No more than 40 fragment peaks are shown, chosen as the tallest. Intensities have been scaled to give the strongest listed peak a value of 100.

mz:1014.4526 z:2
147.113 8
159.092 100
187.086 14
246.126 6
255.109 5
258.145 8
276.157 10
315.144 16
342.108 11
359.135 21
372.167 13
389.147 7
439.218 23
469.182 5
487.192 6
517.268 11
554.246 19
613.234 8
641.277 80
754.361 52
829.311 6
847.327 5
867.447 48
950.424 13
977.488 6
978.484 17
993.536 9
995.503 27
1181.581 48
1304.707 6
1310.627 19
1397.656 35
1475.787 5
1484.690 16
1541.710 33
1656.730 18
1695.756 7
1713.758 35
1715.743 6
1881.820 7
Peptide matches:
  GAWGDGSSEWQLLSDYEK: very strong
Elemental formula: C90H126N22O32 | Theoretical neutral mass: 2026.8908 Da | Backbone bonds with an ion: 16 of 17 | From protein: Uncharacterized protein (NEMVEDRAFT_v1g243450, A7S7W7) | Species: Nematostella vectensis | Observed mass: 2026.891 Da
Marked peaks: y1 at 147.113; imm(W) at 159.092; y2-H2O at 258.145; y2 at 276.157; b3 at 315.144; int. WGD at 359.135; b4 at 372.167; y3 at 439.218; b5-H2O at 469.182; b5 at 487.192; y4 at 554.246; b7-H2O at 613.234; y5 at 641.277; y6 at 754.361; b9-H2O at 829.311; b9 at 847.327; y7 at 867.447; y16^2 at 950.424; y8-H2O at 977.488; y8-NH3 at 978.484; y8 at 995.503; y9 at 1181.581; y10 at 1310.627; y11 at 1397.656; y12 at 1484.690; y13 at 1541.710; y14 at 1656.730; y15-H2O at 1695.756; y15 at 1713.758

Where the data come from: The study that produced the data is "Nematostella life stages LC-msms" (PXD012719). The material is from Nematostella vectensis. Protease used: trypsin. For these measurements the instrument was Q Exactive. Peaks come from MaxQuant's processed lists, in which most multiply charged fragments are given as 1+.